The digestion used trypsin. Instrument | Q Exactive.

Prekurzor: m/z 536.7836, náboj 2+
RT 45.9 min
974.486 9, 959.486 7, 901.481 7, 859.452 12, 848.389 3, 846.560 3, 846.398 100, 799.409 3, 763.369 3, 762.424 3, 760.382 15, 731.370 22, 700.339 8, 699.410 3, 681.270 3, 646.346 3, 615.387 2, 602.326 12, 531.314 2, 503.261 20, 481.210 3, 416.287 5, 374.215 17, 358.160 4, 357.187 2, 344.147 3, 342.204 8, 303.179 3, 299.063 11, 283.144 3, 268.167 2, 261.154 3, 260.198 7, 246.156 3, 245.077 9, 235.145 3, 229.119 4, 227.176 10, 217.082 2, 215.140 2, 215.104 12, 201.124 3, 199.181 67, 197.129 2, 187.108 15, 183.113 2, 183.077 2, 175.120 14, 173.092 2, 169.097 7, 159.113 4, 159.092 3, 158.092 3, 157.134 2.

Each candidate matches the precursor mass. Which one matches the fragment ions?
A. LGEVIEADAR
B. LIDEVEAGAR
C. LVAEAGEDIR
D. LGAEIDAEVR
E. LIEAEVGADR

Best fit: B
Matched b and y ions by option: 3 for A, 11 for B, 2 for C, 2 for D and 4 for E.

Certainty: 99%
Assignments: 158.09 = y1-NH3+, 175.12 = y1+, 199.18 = a2+, 201.12 = int. ID-CO, 217.08 = int. DE-CO, 227.18 = b2+, 229.12 = int. ID, 245.08 = int. DE, 246.16 = y2+, 303.18 = y3+, 342.20 = b3+, 344.15 = int. DEV, 357.19 = y4-NH3+, 358.16 = int. IDE, 374.22 = y4+, 503.26 = y5+, 602.33 = y6+, 731.37 = y7+, 846.40 = y8+, 959.49 = y9+